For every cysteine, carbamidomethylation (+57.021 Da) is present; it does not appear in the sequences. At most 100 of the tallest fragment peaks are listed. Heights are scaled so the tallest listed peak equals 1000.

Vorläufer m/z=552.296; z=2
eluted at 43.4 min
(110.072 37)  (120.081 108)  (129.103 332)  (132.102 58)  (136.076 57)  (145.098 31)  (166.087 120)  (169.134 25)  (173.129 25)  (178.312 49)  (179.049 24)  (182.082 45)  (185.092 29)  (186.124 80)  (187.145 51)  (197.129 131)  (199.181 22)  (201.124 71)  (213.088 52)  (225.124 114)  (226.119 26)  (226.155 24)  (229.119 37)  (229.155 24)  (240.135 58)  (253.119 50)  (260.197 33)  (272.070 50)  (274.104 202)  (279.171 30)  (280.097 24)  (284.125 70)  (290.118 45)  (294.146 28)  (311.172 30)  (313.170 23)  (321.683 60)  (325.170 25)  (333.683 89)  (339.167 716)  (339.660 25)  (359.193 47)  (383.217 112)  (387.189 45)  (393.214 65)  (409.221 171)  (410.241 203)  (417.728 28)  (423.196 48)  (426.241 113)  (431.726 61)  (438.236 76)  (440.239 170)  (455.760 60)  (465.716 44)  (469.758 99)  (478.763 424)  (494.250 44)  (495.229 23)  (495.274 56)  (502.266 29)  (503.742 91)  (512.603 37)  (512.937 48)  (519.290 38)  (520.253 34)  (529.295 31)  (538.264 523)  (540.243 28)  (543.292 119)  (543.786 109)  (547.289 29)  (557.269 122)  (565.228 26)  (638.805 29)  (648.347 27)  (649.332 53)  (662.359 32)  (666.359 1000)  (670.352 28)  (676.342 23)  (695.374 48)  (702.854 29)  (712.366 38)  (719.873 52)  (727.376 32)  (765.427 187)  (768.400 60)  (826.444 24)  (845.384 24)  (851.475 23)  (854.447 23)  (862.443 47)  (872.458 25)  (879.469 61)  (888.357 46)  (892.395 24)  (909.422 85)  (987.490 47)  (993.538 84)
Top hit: (pyro)-QLNVKERSF
Assignment confidence: 0.99
PTMs: cyclisation to pyroglutamate on the N-terminus | Formula: C49H78N14O15 | Calculated monoisotopic mass: 1102.5771 Da | From protein: Ephrin type-B receptor 6 (EPHB6, O15197) | Order not shown by the fragments: Q1-L2
Annotation:
imm. F: 120.081
y1: 166.087
a2: 197.129
b2: 225.124
y2: 253.119
a3: 311.172
y5-NH3^2+: 325.170
y5^2+: 333.683
b3: 339.167
y6^2+: 383.217
y3: 409.221
a4: 410.241
b7-NH3^2+: 417.728
b7^2+: 426.241
y7-NH3^2+: 431.726
b4: 438.236
y7^2+: 440.239
b8^2+: 469.758
y4-H2O: 520.253
y4: 538.264
precursor-H2O^2+: 543.292
precursor-NH3^2+: 543.786
y5-H2O: 648.347
y5-NH3: 649.332
y5: 666.359
b6: 695.374
y6: 765.427
b7: 851.475
y7-NH3: 862.443
y7: 879.469

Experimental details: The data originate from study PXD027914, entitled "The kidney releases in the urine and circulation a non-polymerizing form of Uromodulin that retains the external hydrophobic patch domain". Origin (species): Homo sapiens. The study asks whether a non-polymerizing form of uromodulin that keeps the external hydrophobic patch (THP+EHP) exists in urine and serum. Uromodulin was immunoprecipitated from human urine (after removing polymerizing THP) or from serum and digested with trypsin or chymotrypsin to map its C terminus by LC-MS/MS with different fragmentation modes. Proteolysis: chymotrypsin. The method of fragmentation was HCD.